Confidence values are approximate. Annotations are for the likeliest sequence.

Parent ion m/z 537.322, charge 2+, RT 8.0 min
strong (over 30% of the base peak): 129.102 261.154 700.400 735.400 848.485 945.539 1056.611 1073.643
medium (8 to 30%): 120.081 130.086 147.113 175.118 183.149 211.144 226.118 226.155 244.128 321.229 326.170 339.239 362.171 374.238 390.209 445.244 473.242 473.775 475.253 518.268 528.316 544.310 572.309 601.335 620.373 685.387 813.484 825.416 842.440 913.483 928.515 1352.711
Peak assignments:
  147.11 y1
  261.15 y2
  374.24 y3
  620.37 y5
  735.40 y6
  848.49 y7
  945.54 y8
  226.16 b2
  339.24 b3
  601.34 b5
  700.40 b6
  813.48 b7
  129.10 y1-H2O
  130.09 y1-NH3
  244.13 y2-NH3
  928.52 y8-NH3
  321.23 b3-H2O
  528.32 precursor-H2O++
  183.15 int. PI-CO
  211.14 int. PI
  326.17 int. PID
  362.17 int. DFV
  473.24 int. PIDF
  475.25 int. IDFV
  572.31 int. PIDFV
  685.39 int. PIDFVL
  120.08 imm F
Match: KPIDFVLNK
Match probability: 0.99
Calculated mass: 1072.6281 Da; Share of listed intensity explained: 72%; Bonds covered: 8 of 8; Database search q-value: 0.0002; Precursor neutral mass: 1072.629 Da; Residues whose order the peaks leave open: none

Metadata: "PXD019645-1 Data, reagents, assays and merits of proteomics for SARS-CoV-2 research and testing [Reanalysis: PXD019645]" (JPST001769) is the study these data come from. Peptides were produced with trypsin as the protease. Spectra were acquired on Orbitrap Fusion Lumos.